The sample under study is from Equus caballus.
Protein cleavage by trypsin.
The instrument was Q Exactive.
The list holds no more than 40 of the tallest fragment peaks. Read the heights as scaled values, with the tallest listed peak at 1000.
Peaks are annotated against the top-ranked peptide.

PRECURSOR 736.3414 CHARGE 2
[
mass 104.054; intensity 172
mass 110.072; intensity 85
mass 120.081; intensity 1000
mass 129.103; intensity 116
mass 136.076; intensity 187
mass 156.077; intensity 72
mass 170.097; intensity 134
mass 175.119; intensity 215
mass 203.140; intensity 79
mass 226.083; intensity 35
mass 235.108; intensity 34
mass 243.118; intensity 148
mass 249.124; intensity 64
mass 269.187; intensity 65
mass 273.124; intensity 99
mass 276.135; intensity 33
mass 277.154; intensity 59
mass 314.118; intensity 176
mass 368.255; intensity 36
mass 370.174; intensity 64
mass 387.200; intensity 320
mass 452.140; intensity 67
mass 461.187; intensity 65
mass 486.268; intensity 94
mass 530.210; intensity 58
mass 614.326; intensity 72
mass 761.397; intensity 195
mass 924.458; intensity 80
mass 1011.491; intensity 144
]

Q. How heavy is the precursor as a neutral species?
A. The neutral mass is 1470.668 Da, from (m/z − 1.00728) × 2.

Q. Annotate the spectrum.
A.
M immonium: 104.054
F immonium: 120.081
Y immonium: 136.076
y1: 175.119
int(FS): 235.108
y2-NH3: 273.124
int(FQ): 276.135
b3: 314.118
y3-NH3: 370.174
y3: 387.200
b4: 461.187
y4: 486.268
b5-H2O: 530.210
y5: 614.326
y6: 761.397
y7: 924.458
y8: 1011.491

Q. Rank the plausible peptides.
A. [Gln->pyro-Glu]-QAMFSYFQVPDR (prob. 0.99)

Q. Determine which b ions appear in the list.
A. b3 and b4.

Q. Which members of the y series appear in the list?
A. y1, y3, y4, y5, y6, y7 and y8.